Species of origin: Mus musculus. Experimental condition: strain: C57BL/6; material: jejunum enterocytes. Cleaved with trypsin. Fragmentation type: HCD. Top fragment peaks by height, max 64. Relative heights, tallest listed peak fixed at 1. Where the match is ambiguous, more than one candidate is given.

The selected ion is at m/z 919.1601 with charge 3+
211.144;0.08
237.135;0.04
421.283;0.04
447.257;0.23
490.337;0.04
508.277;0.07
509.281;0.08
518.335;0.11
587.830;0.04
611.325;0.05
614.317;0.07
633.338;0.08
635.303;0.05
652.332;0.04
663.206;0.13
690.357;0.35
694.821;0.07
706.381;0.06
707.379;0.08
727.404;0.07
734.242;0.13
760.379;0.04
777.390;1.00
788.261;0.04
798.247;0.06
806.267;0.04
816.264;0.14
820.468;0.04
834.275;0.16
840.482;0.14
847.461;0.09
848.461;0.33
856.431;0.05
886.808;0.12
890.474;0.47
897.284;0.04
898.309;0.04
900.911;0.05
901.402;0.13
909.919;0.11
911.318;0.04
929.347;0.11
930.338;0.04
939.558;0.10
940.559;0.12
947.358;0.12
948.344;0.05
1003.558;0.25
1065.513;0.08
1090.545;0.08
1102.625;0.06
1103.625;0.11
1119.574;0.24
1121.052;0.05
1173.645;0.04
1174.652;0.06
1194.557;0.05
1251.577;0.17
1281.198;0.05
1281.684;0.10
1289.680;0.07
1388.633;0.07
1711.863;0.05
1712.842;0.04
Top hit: PPPLLPVAASTPILHGEFGSYPANGPR
ID confidence: 0.90
Mods: none; Chemical formula: C128H195N33O35; Monoisotopic mass: 2754.4493 Da; Error: +3.3 ppm; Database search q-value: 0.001; Cleavage: one end was not made by the enzyme; Order taken from the database: P3-L5, P6-T11, P12-L14, F18-Y21, P22-R27
What each peak is: y22++ = 1119.574; y12 = 1251.577; y26+++ = 886.808; b5 = 518.335; y10 = 1065.513; y13++ = 694.821; y13 = 1388.633; y16++ = 856.431; y25++ = 1281.198; y6 = 611.325; y16 = 1711.863; y11 = 1194.557; a5 = 490.337